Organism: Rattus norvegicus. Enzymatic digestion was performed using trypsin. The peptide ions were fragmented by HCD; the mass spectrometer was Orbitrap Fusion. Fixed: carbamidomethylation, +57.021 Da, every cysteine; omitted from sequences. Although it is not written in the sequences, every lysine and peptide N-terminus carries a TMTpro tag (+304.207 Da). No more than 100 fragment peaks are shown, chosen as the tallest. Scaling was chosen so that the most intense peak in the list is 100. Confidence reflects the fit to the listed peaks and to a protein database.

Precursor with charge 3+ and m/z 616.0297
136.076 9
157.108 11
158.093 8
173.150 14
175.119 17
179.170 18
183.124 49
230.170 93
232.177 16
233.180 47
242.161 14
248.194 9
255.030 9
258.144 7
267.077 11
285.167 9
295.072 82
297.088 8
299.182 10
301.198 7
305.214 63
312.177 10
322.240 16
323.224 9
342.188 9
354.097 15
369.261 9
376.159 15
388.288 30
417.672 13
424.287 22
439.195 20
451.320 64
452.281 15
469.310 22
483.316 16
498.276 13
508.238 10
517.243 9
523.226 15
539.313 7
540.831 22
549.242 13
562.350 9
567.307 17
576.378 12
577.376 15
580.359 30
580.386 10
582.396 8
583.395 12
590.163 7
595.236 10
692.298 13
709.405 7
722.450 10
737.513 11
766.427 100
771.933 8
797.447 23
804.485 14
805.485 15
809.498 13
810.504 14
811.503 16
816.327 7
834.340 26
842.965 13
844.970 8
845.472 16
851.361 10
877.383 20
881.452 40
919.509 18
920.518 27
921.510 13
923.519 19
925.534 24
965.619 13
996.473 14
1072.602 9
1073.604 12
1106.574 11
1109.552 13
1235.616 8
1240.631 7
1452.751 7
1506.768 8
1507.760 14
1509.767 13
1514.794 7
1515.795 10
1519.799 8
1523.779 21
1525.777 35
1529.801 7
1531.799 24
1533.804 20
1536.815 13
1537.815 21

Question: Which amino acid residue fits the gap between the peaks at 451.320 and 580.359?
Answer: Here the gap is 129.039, a match for glutamate (E) with its residue mass of 129.043.

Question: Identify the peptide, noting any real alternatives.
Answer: KLDDGEEK - 99%

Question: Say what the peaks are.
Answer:
305.214	whole tag
369.261	b1++
451.320	y1
483.316	b3++
540.831	b4++
562.350	y2-H2O
580.359	y2
709.405	y3
737.513	b1
766.427	y4
881.452	y5
965.619	b3
996.473	y6
1109.552	y7